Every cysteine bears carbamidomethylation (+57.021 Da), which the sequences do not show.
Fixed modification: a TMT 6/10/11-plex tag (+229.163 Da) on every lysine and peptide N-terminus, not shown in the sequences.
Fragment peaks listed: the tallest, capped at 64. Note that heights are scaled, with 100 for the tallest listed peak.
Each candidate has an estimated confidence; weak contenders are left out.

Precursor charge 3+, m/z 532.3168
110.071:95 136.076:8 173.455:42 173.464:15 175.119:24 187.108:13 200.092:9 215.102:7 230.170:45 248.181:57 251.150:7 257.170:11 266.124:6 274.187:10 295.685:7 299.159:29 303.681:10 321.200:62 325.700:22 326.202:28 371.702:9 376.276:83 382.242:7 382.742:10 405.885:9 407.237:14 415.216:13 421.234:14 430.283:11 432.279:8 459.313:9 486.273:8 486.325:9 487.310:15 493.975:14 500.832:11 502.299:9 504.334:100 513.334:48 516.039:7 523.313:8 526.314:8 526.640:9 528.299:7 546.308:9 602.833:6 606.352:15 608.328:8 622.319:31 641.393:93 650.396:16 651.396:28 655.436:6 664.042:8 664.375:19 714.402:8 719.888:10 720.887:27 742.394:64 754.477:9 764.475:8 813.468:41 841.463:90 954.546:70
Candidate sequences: {"DVSPNVIHQK": 0.98}
Mods: only the fixed ones
Molecular formula: C65[13C]8H121N17[15N]2O20
Monoisotopic mass: 1593.9244 Da
Precursor mass error: +2.6 ppm
Matched intensity: 55%
Taxon: Homo sapiens
Order taken from the database: D1-N5
Annotation: 110.071 -> immonium H, 187.108 -> int. VS, 230.170 -> whole tag, 251.150 -> int. IH, 266.124 -> int. HQ, 321.200 -> y3++, 376.276 -> y1, 486.325 -> y2-H2O, 487.310 -> y2-NH3, 504.334 -> y2, 526.314 -> precursor-H2O+++, 526.640 -> precursor-NH3+++, 546.308 -> b8++, 641.393 -> y3, 714.402 -> a5, 742.394 -> b5, 754.477 -> y4, 813.468 -> a6, 841.463 -> b6, 954.546 -> b7

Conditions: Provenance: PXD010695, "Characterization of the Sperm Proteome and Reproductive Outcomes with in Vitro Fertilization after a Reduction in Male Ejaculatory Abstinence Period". The sample analysed here came from Homo sapiens. Experimental condition: material: sperm from semen; clinical group: normal. Proteolytic enzyme: trypsin. MS/MS on Orbitrap Fusion, fragmentation by HCD.